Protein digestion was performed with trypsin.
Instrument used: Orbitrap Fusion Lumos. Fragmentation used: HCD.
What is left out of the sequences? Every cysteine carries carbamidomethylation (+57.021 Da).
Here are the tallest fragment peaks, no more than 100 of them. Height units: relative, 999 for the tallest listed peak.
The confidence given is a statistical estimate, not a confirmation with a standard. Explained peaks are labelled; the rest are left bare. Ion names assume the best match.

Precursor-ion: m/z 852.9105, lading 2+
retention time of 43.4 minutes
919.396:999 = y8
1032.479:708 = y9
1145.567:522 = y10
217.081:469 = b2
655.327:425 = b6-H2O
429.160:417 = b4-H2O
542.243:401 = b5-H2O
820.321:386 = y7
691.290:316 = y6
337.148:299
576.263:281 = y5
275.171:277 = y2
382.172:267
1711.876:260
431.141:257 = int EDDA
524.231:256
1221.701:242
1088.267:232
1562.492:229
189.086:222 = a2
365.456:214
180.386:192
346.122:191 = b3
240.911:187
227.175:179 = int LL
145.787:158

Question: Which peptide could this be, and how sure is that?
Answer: SEETLLIVEDDADQK (0.99)